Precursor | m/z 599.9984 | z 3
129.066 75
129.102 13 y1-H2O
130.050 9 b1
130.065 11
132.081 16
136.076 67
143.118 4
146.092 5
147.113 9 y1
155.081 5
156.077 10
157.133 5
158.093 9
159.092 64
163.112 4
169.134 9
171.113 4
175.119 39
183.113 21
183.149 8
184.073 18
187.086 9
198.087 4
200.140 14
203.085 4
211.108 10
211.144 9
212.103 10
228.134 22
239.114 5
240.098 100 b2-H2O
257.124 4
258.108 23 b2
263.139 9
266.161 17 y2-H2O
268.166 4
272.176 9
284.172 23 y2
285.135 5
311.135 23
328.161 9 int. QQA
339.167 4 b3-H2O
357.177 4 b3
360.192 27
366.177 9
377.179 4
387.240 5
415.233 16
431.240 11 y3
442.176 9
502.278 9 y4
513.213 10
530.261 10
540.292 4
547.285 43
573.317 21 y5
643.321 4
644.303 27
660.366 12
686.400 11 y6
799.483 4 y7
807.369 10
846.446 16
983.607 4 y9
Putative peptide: (ac)-SQVQQAMALLIAAFHK
Confidence in the match: 0.99
PTMs: acetylation on the N-terminus
Chemical formula: C81H132N22O22S
Theoretical neutral mass: 1796.9607 Da
Precursor mass error: +7.0 ppm
Stretches of unproven order: Q4-M7, A8-L9

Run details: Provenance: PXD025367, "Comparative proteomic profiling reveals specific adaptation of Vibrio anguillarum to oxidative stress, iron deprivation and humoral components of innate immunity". Sample details: organism: Vibrio anguillarum. Digest: trypsin. Peptides were fragmented with HCD and the spectra were recorded on Q Exactive.